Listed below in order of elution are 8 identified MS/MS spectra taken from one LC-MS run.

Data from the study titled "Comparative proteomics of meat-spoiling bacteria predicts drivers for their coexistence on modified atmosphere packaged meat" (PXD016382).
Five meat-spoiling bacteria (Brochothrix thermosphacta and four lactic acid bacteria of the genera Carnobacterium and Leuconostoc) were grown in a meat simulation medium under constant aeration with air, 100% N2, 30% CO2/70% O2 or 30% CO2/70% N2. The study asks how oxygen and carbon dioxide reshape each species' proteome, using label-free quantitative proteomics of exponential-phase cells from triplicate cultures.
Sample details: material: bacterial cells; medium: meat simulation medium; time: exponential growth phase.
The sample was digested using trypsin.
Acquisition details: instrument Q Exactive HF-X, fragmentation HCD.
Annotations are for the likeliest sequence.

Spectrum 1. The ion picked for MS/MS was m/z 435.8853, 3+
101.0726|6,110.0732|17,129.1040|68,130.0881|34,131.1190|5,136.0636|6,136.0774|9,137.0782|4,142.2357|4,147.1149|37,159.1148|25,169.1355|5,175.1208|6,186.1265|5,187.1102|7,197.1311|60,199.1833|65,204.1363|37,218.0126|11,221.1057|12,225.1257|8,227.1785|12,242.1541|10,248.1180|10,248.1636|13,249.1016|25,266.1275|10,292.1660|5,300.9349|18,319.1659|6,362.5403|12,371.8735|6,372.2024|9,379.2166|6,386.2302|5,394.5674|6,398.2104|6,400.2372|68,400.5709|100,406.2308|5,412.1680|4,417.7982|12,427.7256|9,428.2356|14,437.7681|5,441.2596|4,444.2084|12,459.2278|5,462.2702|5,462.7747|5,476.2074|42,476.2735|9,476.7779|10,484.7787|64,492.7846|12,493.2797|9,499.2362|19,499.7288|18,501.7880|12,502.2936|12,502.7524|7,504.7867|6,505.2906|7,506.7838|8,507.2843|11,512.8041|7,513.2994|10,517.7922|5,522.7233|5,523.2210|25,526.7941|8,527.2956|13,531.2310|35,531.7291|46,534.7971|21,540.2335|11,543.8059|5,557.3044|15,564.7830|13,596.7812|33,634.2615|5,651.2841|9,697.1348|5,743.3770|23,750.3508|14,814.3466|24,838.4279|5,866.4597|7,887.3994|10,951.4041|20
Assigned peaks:
ion	m/z
y1+ +K	147.1149
y2+ +G	204.1363
y3+ +D	319.1659
y5+ +GM[+15.9949]	523.2210
y6+ +Q	651.2841
y7+ +Y	814.3466
y8+ +H	951.4041
y8++	476.2074
y9++ +Q	540.2335
y10++ +I	596.7812
b2+ +II	227.1785
y1-H2O+	129.1040
y1-NH3+	130.0881
y2-H2O+	186.1265
y2-NH3+	187.1102
y5-CH4SO+	459.2278
y6-NH3+	634.2615
y7-CH4SO+	750.3508
y8-CH4SO++	444.2084
y9-H2O++	531.2310
y9-NH3++	531.7291
y10-CH4SO++	564.7830
a2+	199.1833
Imm-Q	101.0726
Imm-H	110.0732
Imm-Y	136.0774
Call: IIQHYQGM[+15.9949]DGK (confidence 99%)

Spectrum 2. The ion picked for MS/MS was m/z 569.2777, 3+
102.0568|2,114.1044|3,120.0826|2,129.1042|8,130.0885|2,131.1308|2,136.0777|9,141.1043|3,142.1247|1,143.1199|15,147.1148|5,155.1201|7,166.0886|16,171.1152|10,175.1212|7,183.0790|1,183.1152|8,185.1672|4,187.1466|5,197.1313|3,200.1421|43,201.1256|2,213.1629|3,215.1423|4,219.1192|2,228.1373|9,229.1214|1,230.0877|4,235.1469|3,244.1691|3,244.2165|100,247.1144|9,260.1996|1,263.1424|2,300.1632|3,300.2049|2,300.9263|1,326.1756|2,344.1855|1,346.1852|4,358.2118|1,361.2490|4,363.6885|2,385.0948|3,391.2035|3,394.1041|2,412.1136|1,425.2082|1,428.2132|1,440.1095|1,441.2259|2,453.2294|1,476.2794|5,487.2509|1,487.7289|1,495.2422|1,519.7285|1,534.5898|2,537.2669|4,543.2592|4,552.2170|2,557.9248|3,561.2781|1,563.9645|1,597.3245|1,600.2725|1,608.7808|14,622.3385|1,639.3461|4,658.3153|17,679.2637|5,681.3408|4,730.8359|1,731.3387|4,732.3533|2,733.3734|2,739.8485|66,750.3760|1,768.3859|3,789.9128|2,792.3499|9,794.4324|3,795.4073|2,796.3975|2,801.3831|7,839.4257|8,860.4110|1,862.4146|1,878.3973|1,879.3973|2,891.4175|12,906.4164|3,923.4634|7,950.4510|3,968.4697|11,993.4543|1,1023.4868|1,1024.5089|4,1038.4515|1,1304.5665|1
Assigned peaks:
ion	m/z
y1+ +R	175.1212
y3+ +HE	441.2259
y4+ +R	597.3245
y5++ +E	363.6885
y6++ +E	428.2132
y8++ +TE	543.2592
y9++ +M	608.7808
y10++ +V	658.3153
y11++ +Y	739.8485
y12++ +I	796.3975
b2+ +NI	228.1373
b3+ +Y	391.2035
y9-NH3++	600.2725
y11-H2O++	730.8359
y11-NH3++	731.3387
a2+	200.1421
Imm-E	102.0568
Imm-Y	136.0777
Call: NIYVMTEEERHER (confidence 99%)

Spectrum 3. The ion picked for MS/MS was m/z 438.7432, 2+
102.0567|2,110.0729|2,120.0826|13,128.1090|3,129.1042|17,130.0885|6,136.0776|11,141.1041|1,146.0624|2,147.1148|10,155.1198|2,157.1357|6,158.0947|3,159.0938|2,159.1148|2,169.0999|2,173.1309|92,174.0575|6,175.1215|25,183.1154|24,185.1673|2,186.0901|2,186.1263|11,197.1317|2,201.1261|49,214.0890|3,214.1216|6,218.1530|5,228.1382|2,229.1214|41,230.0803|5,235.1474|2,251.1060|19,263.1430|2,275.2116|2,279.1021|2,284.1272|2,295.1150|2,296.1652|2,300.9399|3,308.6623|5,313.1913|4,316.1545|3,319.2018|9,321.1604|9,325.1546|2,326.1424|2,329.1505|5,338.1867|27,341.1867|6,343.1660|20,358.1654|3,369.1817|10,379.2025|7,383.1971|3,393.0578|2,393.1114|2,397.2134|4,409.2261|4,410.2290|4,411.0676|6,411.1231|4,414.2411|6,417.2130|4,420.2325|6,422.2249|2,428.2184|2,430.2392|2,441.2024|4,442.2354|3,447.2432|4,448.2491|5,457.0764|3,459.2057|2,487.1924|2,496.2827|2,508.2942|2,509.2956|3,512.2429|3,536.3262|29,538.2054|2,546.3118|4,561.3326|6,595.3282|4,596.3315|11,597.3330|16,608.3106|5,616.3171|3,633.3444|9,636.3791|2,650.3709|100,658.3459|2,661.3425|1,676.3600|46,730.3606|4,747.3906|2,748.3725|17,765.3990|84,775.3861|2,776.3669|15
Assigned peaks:
ion	m/z
y1+ +K	147.1148
y2+ +A	218.1530
y3+ +T	319.2018
y4+ +E	448.2491
y5+ +I	561.3326
y6+ +D	676.3600
b2+ +SI	201.1261
b3+ +D	316.1545
y1-H2O+	129.1042
y1-NH3+	130.0885
y4-H2O+	430.2392
y6-H2O+	658.3459
b2-H2O+	183.1154
a2+	173.1309
internal DIE	358.1654
Imm-E	102.0567
Call: SIDIETAK (confidence 99%)

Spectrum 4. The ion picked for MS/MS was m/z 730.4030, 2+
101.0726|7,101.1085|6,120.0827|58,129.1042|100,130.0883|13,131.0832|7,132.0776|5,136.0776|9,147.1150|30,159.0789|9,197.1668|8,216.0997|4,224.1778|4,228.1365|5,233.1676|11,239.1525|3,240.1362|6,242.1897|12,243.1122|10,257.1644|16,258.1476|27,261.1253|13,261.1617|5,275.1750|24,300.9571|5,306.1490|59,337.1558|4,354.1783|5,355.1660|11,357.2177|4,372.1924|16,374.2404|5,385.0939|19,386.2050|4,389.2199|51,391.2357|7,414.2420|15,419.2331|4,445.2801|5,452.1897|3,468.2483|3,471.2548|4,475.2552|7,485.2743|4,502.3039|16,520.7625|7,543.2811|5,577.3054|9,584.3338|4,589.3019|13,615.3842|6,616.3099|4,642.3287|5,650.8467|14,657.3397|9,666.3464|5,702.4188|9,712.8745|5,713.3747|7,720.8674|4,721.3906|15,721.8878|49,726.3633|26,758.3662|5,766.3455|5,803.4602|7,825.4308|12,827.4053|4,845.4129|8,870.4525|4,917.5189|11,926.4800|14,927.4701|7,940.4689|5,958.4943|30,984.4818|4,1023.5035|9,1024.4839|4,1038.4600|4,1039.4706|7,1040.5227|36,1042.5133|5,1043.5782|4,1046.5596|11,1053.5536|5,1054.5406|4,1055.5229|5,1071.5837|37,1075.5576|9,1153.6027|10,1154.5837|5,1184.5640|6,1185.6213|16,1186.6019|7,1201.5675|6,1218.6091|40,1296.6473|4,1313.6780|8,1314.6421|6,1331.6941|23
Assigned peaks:
ion	m/z
y1+ +K	147.1150
y2+ +Q	275.1750
y3+ +N	389.2199
y4+ +I	502.3039
y5+ +L	615.3842
y6+ +S	702.4188
y7+ +T	803.4602
y8+ +N	917.5189
y9+ +E	1046.5596
y11+ +GD	1218.6091
y12+ +L	1331.6941
y12++	666.3464
b2+ +KL	242.1897
b4+ +GD	414.2420
b5+ +E	543.2811
b7+ +NT	758.3662
b8+ +S	845.4129
b9+ +L	958.4943
b10+ +I	1071.5837
b11+ +N	1185.6213
b12+ +Q	1313.6780
b12++	657.3397
y1-H2O+	129.1042
y1-NH3+	130.0883
y2-H2O+	257.1644
y2-NH3+	258.1476
y3-NH3+	372.1924
y4-NH3+	485.2743
y11-NH3+	1201.5675
y12-NH3+	1314.6421
b2-H2O+	224.1778
b8-H2O+	827.4053
b9-H2O+	940.4689
b10-H2O+	1053.5536
b10-NH3+	1054.5406
b12-NH3+	1296.6473
a1+	101.1085
a10+	1043.5782
precursor-H2O++	721.3906
precursor-NH3++	721.8878
internal NT	216.0997
internal IN	228.1365
internal NQ	243.1122
Imm-Q	101.0726
Call: KLGDENTSLINQK (confidence 99%)

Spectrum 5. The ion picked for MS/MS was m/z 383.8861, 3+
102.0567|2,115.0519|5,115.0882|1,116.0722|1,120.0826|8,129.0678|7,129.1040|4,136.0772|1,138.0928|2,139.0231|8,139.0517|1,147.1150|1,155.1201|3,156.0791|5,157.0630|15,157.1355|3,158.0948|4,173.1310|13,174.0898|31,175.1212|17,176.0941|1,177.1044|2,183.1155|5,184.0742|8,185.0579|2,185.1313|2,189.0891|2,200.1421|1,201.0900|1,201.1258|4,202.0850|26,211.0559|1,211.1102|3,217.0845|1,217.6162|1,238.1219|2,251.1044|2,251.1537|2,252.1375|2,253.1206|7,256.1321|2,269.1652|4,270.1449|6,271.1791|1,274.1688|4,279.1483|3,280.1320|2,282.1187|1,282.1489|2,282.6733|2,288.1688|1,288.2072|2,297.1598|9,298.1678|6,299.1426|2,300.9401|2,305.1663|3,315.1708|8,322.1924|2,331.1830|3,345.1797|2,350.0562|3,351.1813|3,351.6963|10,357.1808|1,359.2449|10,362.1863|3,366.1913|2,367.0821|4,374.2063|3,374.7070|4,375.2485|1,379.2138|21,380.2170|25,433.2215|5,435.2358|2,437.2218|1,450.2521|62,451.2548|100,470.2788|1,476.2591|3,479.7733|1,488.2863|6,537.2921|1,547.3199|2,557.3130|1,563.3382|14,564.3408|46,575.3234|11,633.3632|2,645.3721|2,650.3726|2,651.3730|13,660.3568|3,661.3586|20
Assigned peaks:
ion	m/z
y1+ +R	175.1212
y2+ +I	288.2072
y3+ +A	359.2449
y4+ +E	488.2863
b2+ +AK	200.1421
b4+ +EF	476.2591
b5+ +V	575.3234
b5++	288.1688
y1-NH3+	158.0948
y2-NH3+	271.1791
y4-H2O+	470.2788
b2-NH3+	183.1155
b5-H2O+	557.3130
Imm-E	102.0567
Imm-F	120.0826
Call: AKEFVSEAIR (confidence 90%)
Probable co-eluting peptide: NSIAGFR/2 at m/z 382.71, with b2+ 202.0850, b3+ 315.1708, y2+ 322.1924, y3+ 379.2138, y4+ 450.2521, y5+ 563.3382, y6+ 650.3726

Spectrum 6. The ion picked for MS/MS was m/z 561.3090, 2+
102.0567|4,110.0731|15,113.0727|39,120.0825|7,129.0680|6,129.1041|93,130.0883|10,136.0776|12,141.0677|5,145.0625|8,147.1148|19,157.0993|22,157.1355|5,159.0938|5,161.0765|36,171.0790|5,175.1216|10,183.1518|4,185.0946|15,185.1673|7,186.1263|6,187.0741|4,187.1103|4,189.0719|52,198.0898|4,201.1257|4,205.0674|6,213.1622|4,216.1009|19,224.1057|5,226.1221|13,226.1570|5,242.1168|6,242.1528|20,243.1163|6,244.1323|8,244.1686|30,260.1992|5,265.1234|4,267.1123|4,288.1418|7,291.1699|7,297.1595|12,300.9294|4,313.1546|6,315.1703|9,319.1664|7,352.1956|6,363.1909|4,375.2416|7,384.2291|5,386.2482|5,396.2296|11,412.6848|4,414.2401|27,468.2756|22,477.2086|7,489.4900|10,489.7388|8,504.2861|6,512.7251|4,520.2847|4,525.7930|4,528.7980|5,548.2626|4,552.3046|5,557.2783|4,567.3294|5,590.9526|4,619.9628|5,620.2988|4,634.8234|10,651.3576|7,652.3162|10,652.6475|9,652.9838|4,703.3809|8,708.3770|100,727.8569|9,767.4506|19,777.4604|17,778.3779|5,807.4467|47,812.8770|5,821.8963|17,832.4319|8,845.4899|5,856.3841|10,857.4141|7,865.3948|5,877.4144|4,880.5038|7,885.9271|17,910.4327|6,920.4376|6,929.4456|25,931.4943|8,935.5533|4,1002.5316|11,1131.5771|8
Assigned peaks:
ion	m/z
y1+ +R	175.1216
y3+ +SL	375.2416
y4+ +E	504.2861
y5+ +F	651.3576
y6+ +G	708.3770
y7+ +V	807.4467
y8+ +K	935.5533
y8++	468.2756
y9++ +D	525.7930
b2+ +AD	187.0741
b3+ +K	315.1703
b4+ +V	414.2401
b3-H2O+	297.1595
b4-H2O+	396.2296
a4+	386.2482
precursor-H2O++	552.3046
Imm-E	102.0567
Imm-F	120.0825
Call: ADKVGFESLR (confidence 99%)
Probable co-eluting peptide: GMVPSGASTGEHEAVELRDGDK/4 at m/z 561.27, with y1+ 147.1148, b2+ 189.0719, b3+ 288.1418, y3+ 319.1664, y6+ 703.3809, y7+ 832.4319, y8+ 931.4943, y9+ 1002.5316, y10+ 1131.5771

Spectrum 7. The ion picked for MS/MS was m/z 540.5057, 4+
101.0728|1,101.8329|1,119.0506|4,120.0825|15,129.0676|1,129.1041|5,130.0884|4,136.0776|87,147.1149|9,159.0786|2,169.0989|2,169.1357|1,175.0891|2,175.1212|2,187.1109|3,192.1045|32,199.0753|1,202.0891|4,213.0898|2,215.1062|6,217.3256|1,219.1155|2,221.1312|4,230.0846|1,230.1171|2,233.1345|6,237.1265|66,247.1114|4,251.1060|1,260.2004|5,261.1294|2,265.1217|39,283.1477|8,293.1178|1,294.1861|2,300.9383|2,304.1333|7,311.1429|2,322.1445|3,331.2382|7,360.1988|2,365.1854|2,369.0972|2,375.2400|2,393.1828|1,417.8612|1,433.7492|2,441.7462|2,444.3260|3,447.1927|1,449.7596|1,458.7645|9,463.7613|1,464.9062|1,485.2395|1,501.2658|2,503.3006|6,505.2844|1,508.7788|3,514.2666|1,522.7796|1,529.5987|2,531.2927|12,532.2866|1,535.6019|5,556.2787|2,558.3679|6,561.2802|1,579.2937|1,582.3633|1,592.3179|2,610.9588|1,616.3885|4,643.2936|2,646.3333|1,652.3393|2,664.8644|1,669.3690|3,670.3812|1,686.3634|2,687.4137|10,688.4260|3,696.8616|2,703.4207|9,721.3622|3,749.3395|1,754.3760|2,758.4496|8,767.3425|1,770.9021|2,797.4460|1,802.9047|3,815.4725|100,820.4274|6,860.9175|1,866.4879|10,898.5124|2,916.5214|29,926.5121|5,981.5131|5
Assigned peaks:
ion	m/z
y1+ +K	147.1149
y9++	561.2802
y11++ +GI	646.3333
y12++ +T	696.8616
y12+++	464.9062
y13++ +D	754.3760
y14++ +P	802.9047
y14+++	535.6019
b2+ +FY	311.1429
y1-H2O+	129.1041
y1-NH3+	130.0884
y2-NH3+	187.1109
y12-CH4SO++	664.8644
y14-CH4SO++	770.9021
a2+	283.1477
Imm-F	120.0825
Imm-Y	136.0776
Call: FYEDPDTGIKYDHLM[+15.9949]NGK (confidence 90%)
Probable co-eluting peptide: YTGAENLALK/2 at m/z 540.30, with y2+ 260.2004, b2+ 265.1217, b3+ 322.1445, y3+ 331.2382, b4+ 393.1828, y4+ 444.3260, y5+ 558.3679, y6+ 687.4137, y7+ 758.4496, y8+ 815.4725, y9+ 916.5214

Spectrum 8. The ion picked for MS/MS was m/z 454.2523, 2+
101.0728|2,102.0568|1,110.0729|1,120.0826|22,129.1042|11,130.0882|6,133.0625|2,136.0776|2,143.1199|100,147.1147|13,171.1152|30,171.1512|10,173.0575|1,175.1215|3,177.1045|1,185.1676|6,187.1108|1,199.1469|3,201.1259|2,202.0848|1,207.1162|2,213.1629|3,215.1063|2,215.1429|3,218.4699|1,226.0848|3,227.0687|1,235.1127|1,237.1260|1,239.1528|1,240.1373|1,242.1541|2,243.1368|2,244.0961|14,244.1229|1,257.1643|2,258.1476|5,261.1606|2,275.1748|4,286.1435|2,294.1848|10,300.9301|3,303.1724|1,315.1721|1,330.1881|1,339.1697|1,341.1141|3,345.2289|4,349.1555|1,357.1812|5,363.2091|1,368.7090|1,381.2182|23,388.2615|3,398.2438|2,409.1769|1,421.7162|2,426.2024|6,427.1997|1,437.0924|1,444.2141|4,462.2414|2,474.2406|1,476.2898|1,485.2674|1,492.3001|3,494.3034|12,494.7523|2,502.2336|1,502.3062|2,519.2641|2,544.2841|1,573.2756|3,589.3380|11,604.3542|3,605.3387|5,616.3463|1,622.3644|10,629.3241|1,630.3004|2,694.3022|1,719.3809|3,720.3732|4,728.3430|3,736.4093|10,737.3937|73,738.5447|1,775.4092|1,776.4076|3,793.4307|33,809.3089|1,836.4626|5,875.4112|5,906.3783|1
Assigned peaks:
ion	m/z
y1+ +K	147.1147
y2+ +F	294.1848
y3+ +S	381.2182
y4+ +I	494.3034
y5+ +Q	622.3644
y6+ +D	737.3937
y7+ +V	836.4626
b2+ +AV	171.1152
b3+ +D	286.1435
y1-H2O+	129.1042
y1-NH3+	130.0882
y3-H2O+	363.2091
y4-H2O+	476.2898
y5-H2O+	604.3542
y5-NH3+	605.3387
y5-NH3++	303.1724
y6-H2O+	719.3809
a2+	143.1199
a3+	258.1476
internal VD-CO	187.1108
internal IS	201.1259
internal SF-CO	207.1162
internal VD	215.1063
internal SF	235.1127
internal QI	242.1541
internal DQ	244.0961
internal DQI	357.1812
internal DQIS	444.2141
Imm-Q	101.0728
Imm-F	120.0826
Call: AVDQISFK (confidence 99%)